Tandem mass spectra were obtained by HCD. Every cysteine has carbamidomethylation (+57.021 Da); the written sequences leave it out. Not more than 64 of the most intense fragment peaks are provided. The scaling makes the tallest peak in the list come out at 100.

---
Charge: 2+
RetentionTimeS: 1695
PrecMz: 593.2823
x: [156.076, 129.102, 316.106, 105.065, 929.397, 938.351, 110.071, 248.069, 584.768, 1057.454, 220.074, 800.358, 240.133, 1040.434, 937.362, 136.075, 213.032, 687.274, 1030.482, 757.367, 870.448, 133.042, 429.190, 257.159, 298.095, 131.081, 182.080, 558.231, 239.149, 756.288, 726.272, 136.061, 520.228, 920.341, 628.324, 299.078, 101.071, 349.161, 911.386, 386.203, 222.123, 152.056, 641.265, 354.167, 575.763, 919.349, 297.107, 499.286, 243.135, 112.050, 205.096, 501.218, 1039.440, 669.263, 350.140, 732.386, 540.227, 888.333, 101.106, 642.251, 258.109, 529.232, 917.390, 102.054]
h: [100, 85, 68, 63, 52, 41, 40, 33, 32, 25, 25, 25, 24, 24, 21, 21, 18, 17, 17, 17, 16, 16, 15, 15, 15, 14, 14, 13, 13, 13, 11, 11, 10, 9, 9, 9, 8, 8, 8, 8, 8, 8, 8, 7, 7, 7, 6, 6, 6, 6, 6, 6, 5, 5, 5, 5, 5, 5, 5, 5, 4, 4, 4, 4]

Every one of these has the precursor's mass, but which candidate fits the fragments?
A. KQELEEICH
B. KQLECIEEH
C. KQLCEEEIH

Best fit: A

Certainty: 99%
Matched peaks:
Imm-Q: 101.071
a1: 101.106
Imm-E: 102.054
Imm-H: 110.071
Imm-C(cam): 133.042
y1: 156.076
b2-H2O: 239.149
b2-NH3: 240.133
int. EL: 243.135
b2: 257.159
int. QE: 258.109
y2-H2O: 298.095
y2: 316.106
b3: 386.203
y3: 429.190
b4: 499.286
int. ELEE: 501.218
y8-H2O^2+: 520.228
y8^2+: 529.232
y4: 558.231
precursor-NH3^2+: 584.768
b5: 628.324
y5-H2O: 669.263
y5: 687.274
b6: 757.367
y6: 800.358
b7: 870.448
y7-H2O: 911.386
y7: 929.397
b8: 1030.482
y8-H2O: 1039.440
y8-NH3: 1040.434
y8: 1057.454